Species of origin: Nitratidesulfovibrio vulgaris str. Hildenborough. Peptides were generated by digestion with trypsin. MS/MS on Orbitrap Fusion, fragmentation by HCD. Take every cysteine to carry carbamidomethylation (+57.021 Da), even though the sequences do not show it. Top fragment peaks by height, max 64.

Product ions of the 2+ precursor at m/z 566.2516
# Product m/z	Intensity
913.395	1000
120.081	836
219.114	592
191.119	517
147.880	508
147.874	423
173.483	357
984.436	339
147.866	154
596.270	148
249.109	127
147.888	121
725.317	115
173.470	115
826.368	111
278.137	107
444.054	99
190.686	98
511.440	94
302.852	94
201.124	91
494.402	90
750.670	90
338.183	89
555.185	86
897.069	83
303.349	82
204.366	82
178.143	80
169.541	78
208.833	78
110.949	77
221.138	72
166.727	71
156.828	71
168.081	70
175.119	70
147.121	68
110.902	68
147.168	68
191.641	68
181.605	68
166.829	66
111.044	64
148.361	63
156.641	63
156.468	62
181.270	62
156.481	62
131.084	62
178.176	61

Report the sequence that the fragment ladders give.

Precursor record: m/z 566.2516 | charge 2+ | neutral mass 1130.489 Da.

y series, read from the C-terminus, starting from water plus a proton (19.018):
y1 175.119: +156.101 = R
y2 338.183: +163.064 = Y
y4 596.270: +258.087 = perhaps E + E
y5 725.317: +129.047 = E
y6 826.368: +101.051 = T
y7 913.395: +87.027 = S
y8 984.436: +71.041 = A
From the final y ion to the full peptide (MH+): 147.06 = F

These steps get as far as FASTE[gap 258.087]YR, leaving the gaps open.

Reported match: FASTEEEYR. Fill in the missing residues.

- EE: calculated 258.085, observed 258.087
Peptide mass: 1130.488 Da (calculated).

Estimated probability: 0.99
Fragment assignments:
913.395	y7
120.081	imm. F
219.114	b2
191.119	a2
984.436	y8
596.270	y4
725.317	y5
826.368	y6
338.183	y2
175.119	y1